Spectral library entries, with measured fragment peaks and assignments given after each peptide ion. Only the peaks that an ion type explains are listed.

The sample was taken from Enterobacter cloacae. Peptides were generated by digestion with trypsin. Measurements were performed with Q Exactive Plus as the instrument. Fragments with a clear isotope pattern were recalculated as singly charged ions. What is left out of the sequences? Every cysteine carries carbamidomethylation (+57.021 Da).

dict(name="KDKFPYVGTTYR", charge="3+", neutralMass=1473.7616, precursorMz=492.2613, mass=[120.0814, 136.0762, 158.0925, 175.1198, 226.1201, 439.2313, 501.2842, 540.2773, 597.3037, 696.3702, 956.4789], ab=[502, 423, 45, 511, 60, 58, 71, 98, 1000, 346, 89], label=["immonium F", "immonium Y", "y1-NH3", "y1", "b2-H2O", "y3", "b4-H2O", "y4", "y5", "y6", "y8"])
Confidence: confident, 99%

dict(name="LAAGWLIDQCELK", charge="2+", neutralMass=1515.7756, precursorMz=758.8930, mass=[129.1027, 130.0867, 147.1132, 157.1340, 159.0917, 185.1289, 244.1105, 256.1642, 260.1977, 313.1864, 315.1448, 386.1804, 428.2271, 471.2739, 499.2673, 549.2707, 584.3555, 612.3466, 677.3290, 792.3562, 905.4417, 1018.5239, 1204.6086, 1261.6252, 1332.6707], ab=[159, 102, 178, 369, 275, 722, 98, 101, 78, 75, 226, 99, 176, 280, 229, 105, 71, 155, 266, 670, 1000, 885, 210, 318, 237], label=["y1-H2O", "y1-NH3", "y1", "a2", "immonium W", "b2", "internal GW", "b3", "y2", "b4", "internal AGW", "internal AAGW", "internal AGWL", "a5", "b5", "y4", "a6", "b6", "y5", "y6", "y7", "y8", "y9", "y10", "y11"])
Confidence: confident, 99%

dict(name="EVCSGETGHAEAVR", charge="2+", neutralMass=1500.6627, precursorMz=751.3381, mass=[110.0722, 133.0436, 175.1196, 195.0889, 201.1240, 211.1086, 229.1198, 248.0714, 345.2250, 371.1408, 389.1519, 434.1348, 474.2690, 513.7531, 545.3079, 628.2809, 628.7716, 682.3595, 686.8156, 739.3855, 840.4325, 1026.4969, 1113.5305, 1273.5624], ab=[109, 392, 251, 46, 462, 47, 77, 88, 118, 171, 67, 46, 95, 45, 203, 101, 102, 138, 61, 429, 645, 505, 851, 1000], label=["immonium H", "immonium C(cam)", "y1", "internal GH", "a2", "b2-H2O", "b2", "internal CS", "y3", "b3-H2O", "b3", "internal CSGE", "y4", "y10^2+", "y5", "y12-H2O^2+", "y12-NH3^2+", "y6", "y13^2+", "y7", "y8", "y10", "y11", "y12"])
Confidence: confident, 99%